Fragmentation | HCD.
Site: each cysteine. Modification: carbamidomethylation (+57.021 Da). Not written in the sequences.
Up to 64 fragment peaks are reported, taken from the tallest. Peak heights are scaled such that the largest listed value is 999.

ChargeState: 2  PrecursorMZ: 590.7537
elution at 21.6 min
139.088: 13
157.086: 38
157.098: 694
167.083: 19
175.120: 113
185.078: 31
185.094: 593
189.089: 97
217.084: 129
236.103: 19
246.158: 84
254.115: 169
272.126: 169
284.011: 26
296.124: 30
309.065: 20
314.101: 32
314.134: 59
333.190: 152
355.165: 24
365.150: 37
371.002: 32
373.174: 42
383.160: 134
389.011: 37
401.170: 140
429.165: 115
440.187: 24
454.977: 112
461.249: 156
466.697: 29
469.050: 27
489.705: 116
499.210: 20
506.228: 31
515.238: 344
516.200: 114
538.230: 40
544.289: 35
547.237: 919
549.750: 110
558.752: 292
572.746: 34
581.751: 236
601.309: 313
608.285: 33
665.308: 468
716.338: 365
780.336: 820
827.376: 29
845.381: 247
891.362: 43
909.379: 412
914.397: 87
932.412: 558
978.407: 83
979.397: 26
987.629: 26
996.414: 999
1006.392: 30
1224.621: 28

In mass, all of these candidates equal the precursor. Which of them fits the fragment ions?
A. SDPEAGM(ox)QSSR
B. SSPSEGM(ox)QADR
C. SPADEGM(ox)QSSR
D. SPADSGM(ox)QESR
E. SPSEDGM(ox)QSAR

Selected: E, SPSEDGM(ox)QSAR. Matches (b and y ions) = 4 for A, 6 for B, 5 for C, 5 for D and 15 for E.

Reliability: near certain
Ions assigned:
  996.414 y9
  547.237 y10(2+)
  780.336 y7
  157.098 a2
  185.094 b2
  932.412 y9-64
  665.308 y6
  909.379 y8
  716.338 y7-64
  515.238 y10-64(2+)
  601.309 y6-64
  558.752 precursor-64(2+)
  845.381 y8-64
  581.751 precursor-18(2+)
  272.126 b3
  254.115 b3-18
  461.249 y4
  333.190 y3
  401.170 b4
  383.160 b4-18
  217.084 int(SE)
  489.705 y9-18(2+)
  429.165 int(PSED)
  516.200 b5
  175.120 y1
  189.089 int(SE-28)
  246.158 y2
  978.407 y9-18
  891.362 y8-18
  373.174 a4
  538.230 y10-18(2+)
  544.289 y5-64
  608.285 y5
  1006.392 b10
  167.083 b2-18